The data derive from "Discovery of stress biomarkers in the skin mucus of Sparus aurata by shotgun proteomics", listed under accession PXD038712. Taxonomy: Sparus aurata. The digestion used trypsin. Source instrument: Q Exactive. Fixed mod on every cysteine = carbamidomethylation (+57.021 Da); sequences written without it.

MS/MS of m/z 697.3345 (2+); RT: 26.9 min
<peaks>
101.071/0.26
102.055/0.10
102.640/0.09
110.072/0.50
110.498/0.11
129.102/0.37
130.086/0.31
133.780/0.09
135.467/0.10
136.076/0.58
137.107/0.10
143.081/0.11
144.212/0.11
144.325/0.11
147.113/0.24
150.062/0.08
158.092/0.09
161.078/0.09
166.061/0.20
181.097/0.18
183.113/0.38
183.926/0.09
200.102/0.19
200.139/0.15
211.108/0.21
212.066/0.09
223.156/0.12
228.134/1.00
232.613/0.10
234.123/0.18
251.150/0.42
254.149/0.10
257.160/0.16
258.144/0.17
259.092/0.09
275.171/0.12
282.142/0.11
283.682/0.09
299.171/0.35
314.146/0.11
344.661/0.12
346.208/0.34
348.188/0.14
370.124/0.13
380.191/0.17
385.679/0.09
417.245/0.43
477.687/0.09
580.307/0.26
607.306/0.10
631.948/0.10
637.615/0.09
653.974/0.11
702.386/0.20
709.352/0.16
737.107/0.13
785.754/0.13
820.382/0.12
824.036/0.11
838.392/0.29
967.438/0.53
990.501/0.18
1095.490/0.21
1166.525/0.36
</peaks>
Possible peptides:
1. LNAQEEEYAAQK (0.99)
PTMs: none
Elemental formula: C59H92N16O23
Precursor mass error: +1.7 ppm
Neutral mass: 1392.654 Da
Matched peaks:
228.134: b2
136.076: imm. Y
967.438: y8
417.245: y4
129.102: y1-H2O
1166.525: y10
299.171: b3
346.208: y3
130.086: y1-NH3
838.392: y7
101.071: imm. Q
580.307: y5
147.113: y1
211.108: b2-NH3
1095.490: y9
200.102: int AQ
258.144: y2-NH3
709.352: y6
257.160: y2-H2O
200.139: a2
275.171: y2
820.382: y7-H2O
314.146: int NAQ
282.142: b3-NH3
143.081: int AA
102.055: imm. E
259.092: int EE